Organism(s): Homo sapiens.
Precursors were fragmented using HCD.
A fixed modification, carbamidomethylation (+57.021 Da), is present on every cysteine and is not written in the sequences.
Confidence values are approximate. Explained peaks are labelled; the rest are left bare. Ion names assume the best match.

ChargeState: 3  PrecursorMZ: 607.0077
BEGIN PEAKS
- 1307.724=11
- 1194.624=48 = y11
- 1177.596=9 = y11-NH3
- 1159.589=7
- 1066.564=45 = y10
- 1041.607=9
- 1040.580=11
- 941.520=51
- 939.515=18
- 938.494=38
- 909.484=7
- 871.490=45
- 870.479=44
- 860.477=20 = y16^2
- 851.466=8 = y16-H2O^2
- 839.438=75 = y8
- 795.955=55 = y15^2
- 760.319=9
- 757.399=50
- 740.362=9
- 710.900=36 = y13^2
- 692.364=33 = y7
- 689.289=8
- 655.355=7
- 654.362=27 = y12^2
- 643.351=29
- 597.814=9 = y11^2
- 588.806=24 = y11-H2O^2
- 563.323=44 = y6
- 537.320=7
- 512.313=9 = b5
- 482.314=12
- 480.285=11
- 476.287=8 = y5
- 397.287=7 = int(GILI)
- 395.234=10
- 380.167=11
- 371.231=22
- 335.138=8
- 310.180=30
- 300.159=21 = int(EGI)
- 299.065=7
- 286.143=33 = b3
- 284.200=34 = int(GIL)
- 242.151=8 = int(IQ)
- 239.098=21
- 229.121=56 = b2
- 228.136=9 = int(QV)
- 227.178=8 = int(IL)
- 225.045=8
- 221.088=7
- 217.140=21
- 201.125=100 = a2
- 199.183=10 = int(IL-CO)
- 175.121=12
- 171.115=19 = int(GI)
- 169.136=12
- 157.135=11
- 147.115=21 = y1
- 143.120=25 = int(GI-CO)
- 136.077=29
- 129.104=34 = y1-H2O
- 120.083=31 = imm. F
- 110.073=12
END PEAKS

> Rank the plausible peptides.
{"VEGILIQQVFESGGSKK": "near certain"}

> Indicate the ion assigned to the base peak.
m/z 201.125 corresponds to a2, i.e. the first 2 residues (VE), charge 1+, minus CO.

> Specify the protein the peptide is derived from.
Autoimmune regulator (AIRE, O43918), residues 206 to 222.

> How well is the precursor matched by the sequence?
The deviation from the calculated m/z of 607.0035 is +6.9 ppm.

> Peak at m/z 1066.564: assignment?
The ion at m/z 1066.564 is y10, corresponding to the last 10 residues (QVFESGGSKK), charge 1+.